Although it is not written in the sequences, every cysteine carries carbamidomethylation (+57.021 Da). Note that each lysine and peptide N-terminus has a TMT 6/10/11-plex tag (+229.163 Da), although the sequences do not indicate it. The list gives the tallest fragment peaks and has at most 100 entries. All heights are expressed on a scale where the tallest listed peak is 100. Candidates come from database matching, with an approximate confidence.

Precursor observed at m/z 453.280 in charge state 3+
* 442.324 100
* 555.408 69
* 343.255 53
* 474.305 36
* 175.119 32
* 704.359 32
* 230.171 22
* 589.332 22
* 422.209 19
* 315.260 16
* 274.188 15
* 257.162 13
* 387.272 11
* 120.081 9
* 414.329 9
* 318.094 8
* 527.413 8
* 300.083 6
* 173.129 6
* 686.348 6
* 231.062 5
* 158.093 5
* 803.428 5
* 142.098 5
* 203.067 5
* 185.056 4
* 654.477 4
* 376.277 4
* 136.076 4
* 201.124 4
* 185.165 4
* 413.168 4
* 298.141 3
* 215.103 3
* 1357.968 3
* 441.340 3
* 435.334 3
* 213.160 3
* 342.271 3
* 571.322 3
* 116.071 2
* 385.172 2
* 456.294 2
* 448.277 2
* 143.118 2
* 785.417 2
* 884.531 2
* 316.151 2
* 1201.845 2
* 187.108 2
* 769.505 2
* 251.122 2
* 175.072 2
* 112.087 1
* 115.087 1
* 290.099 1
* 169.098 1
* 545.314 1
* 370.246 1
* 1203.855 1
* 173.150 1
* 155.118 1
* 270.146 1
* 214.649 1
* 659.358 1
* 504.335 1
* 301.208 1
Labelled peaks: {"y(1) +R": 175.119, "y(2) +V": 274.188, "y(3) +I": 387.272, "y(4) +S": 474.305, "y(5) +D": 589.332, "y(6) +D": 704.359, "y(7) +V": 803.428, "b(1) +I": 343.255, "b(2) +V": 442.324, "b(3) +L": 555.408, "b(4) +V": 654.477, "b(5) +D": 769.505, "b(6) +D": 884.531, "y(1)-17": 158.093, "y(2)-17": 257.162, "y(3)-17": 370.246, "y(4)-18": 456.294, "y(5)-18": 571.322, "y(6)-18": 686.348, "y(7)-18": 785.417, "a(1)": 315.260, "a(2)": 414.329, "a(3)": 527.413, "internal SI-28": 173.129, "internal DS-28": 175.072, "internal DS-18": 185.056, "internal VL-28": 185.165, "internal VD-28": 187.108, "internal SI": 201.124, "internal DS": 203.067, "internal VL": 213.160, "internal VD": 215.103, "internal DD": 231.062, "internal DSI-18": 298.141, "internal DDS-18": 300.083, "internal DSI": 316.151, "internal DDS": 318.094, "immonium R-17": 112.087, "intact tag": 230.171}
Proposed sequence: IVLVDDSIVR (confidence 0.99)
Modified residues: only the fixed ones; Molecular formula: C58[13C]4H109N14[15N]O18; Monoisotopic mass: 1356.8180 Da; Share of listed intensity explained: 87%; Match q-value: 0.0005; Species: Homo sapiens; Observed mass: 1356.818 Da; Residues whose order the peaks leave open: none

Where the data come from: The sample analysed here came from Homo sapiens. Conditions of this sample: strain: iPSC line with NKX2-1 GFP and SFTPC tdTomato reporters; material: iPSC-derived alveolar epithelial type 2 cells; genotype: doxycycline-inducible KRAS G12D in AAVS1; extract: whole proteome; tmt mix: doxycycline vs vehicle. Enzyme: trypsin. Which instrument? Q Exactive HF-X. The software merged each recognised isotope cluster into one peak at charge 1.